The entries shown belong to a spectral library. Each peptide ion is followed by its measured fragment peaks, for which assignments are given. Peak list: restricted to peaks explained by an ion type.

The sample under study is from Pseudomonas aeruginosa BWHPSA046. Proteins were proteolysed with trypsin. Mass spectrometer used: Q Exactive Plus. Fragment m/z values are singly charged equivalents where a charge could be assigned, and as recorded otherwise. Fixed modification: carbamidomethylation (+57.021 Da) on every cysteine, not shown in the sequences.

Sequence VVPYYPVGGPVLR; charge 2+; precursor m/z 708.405
136.076 16 imm. Y
171.149 11 a2+
175.118 14 y1+
199.143 3 b2+
424.187 22 int PYY
523.254 3 int VPYY
598.364 7 y6+
794.487 100 y8+
957.551 38 y9+
1120.611 5 y10+
1217.666 26 y11+
Estimated probability: 0.99

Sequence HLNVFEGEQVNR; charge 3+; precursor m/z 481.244
101.072 10 imm. Q
102.055 19 imm. E
110.071 23 imm. H
120.081 100 imm. F
175.119 25 y1+
223.155 4 a2+
251.150 16 b2+
289.162 15 y2+
347.184 11 b3-H2O+
365.194 20 b3+
388.229 20 y3+
436.267 8 a4+
464.261 60 b4+
499.264 10 y4-NH3+
516.289 35 y4+
583.336 5 a5+
611.330 21 b5+
702.352 47 y6+
797.387 7 b7+
813.378 9 y7-H2O+
831.391 25 y7+
Estimated probability: 0.99

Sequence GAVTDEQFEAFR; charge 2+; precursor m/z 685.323
101.071 8 a2+
102.056 1 imm. E
120.081 5 imm. F
129.066 8 b2+
143.118 2 int AV-CO
158.093 2 y1-NH3+
171.113 2 int AV
173.129 6 int VT-CO
175.119 15 y1+
183.113 13 int VT-H2O
189.087 2 int TD-CO
200.140 2 a3+
201.123 10 int VT
217.081 9 int TD
228.134 18 b3+
230.113 2 int EQ-CO
245.077 2 int DE
258.109 2 int EQ
311.171 5 b4-H2O+
322.187 8 y2+
329.183 8 b4+
346.124 4 int TDE
373.133 2 int DEQ
393.224 20 y3+
426.199 3 b5-H2O+
474.184 4 int TDEQ
522.267 17 y4+
669.334 36 y5+
779.376 2 y6-H2O+
780.370 6 y6-NH3+
797.394 33 y6+
926.434 43 y7+
1041.461 67 y8+
1124.506 4 y9-H2O+
1125.488 2 y9-NH3+
1142.510 100 y9+
1241.573 5 y10+
Estimated probability: 0.99

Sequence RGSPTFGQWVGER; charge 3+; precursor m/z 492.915
102.056 14 imm. E
120.081 100 imm. F
158.093 12 y1-NH3+
159.092 52 imm. W
175.119 94 y1+
352.181 12 b7++
361.181 43 y3+
460.251 52 y4+
481.253 15 b5-H2O+
499.261 55 b5+
646.330 90 b6+
703.354 18 b7+
831.409 57 b8+
Estimated probability: 0.99